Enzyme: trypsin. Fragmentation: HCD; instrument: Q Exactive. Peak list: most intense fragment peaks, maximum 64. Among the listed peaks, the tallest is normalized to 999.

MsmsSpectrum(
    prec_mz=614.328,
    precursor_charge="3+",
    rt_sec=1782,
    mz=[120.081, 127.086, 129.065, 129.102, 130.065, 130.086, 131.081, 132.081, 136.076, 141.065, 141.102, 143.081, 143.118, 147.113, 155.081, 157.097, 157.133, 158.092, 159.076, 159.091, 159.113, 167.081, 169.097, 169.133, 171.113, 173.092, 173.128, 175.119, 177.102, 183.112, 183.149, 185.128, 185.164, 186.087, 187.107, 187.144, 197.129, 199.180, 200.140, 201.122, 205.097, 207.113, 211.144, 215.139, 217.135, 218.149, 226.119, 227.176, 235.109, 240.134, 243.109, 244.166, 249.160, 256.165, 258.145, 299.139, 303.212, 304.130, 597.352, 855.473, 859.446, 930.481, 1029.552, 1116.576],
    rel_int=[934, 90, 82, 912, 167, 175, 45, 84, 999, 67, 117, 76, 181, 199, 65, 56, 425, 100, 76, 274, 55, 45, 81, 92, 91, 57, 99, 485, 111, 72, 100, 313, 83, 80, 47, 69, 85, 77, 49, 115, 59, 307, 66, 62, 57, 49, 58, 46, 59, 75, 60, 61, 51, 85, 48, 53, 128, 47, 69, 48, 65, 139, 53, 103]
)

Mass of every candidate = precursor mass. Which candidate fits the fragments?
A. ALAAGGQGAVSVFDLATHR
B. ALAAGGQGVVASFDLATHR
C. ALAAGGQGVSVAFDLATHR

Option C: ALAAGGQGVSVAFDLATHR. b and y ions matched to peaks: 6 for A, 7 for B and 9 for C.

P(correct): 99%
Peak annotations: 120.08 is F immonium; 175.12 is y1; 157.13 is a2; 185.13 is b2; 207.11 is y3++; 930.48 is y8; 1116.58 is y10; 158.09 is y1-NH3; 256.17 is b3; 186.09 is AGG internal; 240.13 is SVA-H2O internal; 597.35 is y5; 859.45 is y7; 243.11 is GGQ internal; 1029.55 is y9; 258.15 is SVA internal